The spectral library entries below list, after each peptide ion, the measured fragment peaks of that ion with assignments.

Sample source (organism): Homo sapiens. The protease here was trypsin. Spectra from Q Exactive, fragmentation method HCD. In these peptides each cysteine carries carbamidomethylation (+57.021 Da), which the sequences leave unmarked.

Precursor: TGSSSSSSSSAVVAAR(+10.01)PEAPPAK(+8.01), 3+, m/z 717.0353
(101.071 27.5)  (110.071 42.6)  (120.081 7.6)  (129.066 16.6)  (129.102 15.1)  (130.065 7.7)  (131.081 21.4)(a2)  (136.075 21.2)
(137.105 7.9)  (137.116 100.0)(y1-H2O)  (137.125 6.4)  (145.061 7.7)  (147.076 8.6)  (155.127 6.8)(y1)  (157.061 15.5)  (157.132 5.7)
(159.076 44.4)(b2)  (159.091 15.1)  (175.071 6.1)  (175.118 22.7)  (181.097 5.9)  (186.087 16.3)  (212.148 6.7)  (213.086 13.1)
(226.082 5.7)  (228.098 21.3)(b3-H2O)  (244.092 17.5)  (246.108 18.0)(b3)  (246.155 30.2)(y5++)  (276.165 7.2)  (297.118 5.7)  (305.133 7.0)
(315.128 16.9)(b4-H2O)  (323.144 6.3)  (323.215 6.4)(y3)  (410.177 7.3)  (420.269 29.7)(y4)  (464.257 16.1)  (471.179 6.0)  (503.255 14.6)
(560.277 94.3)  (571.300 6.2)  (571.799 16.8)  (582.266 7.2)  (612.365 7.3)(y12++)  (617.297 8.4)  (659.348 42.4)  (691.396 7.7)(y14++)
(734.912 6.5)(y15++)  (778.432 6.2)(y16++)  (806.409 15.1)  (821.941 8.1)(y17++)  (822.427 16.6)  (865.450 6.1)(y18++)  (865.962 6.8)  (908.978 6.5)(y19++)
(909.468 14.4)  (954.539 8.3)(y9)  (982.955 6.1)  (990.492 25.7)  (1025.572 16.1)(y10)  (1026.589 6.5)  (1124.643 23.3)(y11)  (1223.660 5.6)
Confidence: near certain